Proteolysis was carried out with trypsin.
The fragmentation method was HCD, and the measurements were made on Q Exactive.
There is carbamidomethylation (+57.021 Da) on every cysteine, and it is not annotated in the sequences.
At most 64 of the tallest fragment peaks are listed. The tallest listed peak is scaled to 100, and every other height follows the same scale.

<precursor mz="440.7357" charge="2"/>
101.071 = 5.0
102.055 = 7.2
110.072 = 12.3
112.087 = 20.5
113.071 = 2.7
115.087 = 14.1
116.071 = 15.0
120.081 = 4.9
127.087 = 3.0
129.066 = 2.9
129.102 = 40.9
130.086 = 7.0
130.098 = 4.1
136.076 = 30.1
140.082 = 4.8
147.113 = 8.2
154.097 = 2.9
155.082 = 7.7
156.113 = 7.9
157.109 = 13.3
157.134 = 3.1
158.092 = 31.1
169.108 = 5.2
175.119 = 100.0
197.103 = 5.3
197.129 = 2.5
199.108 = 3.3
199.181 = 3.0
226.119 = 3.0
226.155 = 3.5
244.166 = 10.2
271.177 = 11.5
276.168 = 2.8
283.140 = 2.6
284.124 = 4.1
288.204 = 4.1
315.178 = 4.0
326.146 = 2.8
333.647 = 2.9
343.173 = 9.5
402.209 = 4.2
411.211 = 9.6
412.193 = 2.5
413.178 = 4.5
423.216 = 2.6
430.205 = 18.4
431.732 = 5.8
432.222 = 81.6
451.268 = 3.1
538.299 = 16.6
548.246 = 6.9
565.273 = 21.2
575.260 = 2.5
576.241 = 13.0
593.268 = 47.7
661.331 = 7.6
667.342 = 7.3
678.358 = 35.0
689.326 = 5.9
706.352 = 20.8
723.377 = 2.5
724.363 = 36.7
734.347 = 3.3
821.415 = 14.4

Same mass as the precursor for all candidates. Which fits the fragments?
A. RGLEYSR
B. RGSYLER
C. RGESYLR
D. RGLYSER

C (RGESYLR). Matches among the b and y ions: 4 for A, 4 for B, 10 for C and 4 for D.

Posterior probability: 99%
Annotated peaks: {"175.119": "y1", "288.204": "y2", "451.268": "y3", "538.299": "y4", "667.342": "y5", "724.363": "y6", "343.173": "b3", "430.205": "b4", "593.268": "b5", "706.352": "b6", "157.109": "y1-H2O", "158.092": "y1-NH3", "271.177": "y2-NH3", "197.103": "b2-NH3", "326.146": "b3-NH3", "412.193": "b4-H2O", "413.178": "b4-NH3", "575.260": "b5-H2O", "576.241": "b5-NH3", "689.326": "b6-NH3", "315.178": "a3", "402.209": "a4", "565.273": "a5", "678.358": "a6", "431.732": "precursor-H2O^2+", "432.222": "precursor-NH3^2+", "102.055": "imm E", "112.087": "imm R-NH3", "136.076": "imm Y"}